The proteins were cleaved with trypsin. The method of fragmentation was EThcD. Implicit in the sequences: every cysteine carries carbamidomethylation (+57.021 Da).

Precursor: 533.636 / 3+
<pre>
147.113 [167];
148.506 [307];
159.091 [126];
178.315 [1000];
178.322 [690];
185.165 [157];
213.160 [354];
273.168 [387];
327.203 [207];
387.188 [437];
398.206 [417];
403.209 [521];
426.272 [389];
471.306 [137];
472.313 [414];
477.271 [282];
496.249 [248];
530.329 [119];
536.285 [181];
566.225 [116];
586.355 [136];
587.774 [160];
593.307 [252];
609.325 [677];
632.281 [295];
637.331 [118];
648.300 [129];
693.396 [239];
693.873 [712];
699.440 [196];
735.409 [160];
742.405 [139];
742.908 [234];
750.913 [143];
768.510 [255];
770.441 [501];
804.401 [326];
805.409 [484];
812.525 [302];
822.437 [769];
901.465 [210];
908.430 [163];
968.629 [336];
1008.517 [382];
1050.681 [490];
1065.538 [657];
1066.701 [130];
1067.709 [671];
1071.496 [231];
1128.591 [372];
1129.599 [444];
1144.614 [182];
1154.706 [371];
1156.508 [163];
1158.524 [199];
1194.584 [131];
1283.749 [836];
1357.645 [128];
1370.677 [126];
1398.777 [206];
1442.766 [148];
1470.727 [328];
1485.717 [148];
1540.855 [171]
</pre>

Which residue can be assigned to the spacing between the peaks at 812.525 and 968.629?
The residue matching the gap of 156.104 is arginine (R), residue mass 156.101.

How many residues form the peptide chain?
The peptide is 13 residues long.

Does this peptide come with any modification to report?
No, none.

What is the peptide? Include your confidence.
VLLENLLRWEDAK - confident

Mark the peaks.
| m/z | ion |
|---|---|
| 147.113 | y1 |
| 159.091 | Imm-W |
| 185.165 | a2 |
| 213.160 | b2 |
| 471.306 | c4-H |
| 472.313 | c4 |
| 586.355 | c5 |
| 632.281 | z5 |
| 637.331 | y10++ |
| 648.300 | y5 |
| 693.873 | y11++ |
| 699.440 | c6 |
| 735.409 | c12++ |
| 742.405 | z12++ |
| 742.908 | z12++ 13C |
| 804.401 | y6 |
| 812.525 | c7 |
| 901.465 | z7 |
| 968.629 | c8 |
| 1128.591 | z9 |
| 1129.599 | z9+H |
| 1144.614 | y9 |
| 1154.706 | c9 |
| 1283.749 | c10 |
| 1398.777 | c11 |
Probably mixed in: VNIVSYEWGEYIK/3 at m/z 533.94, with b3 327.203, b4 426.272, y5 609.325, b7 805.409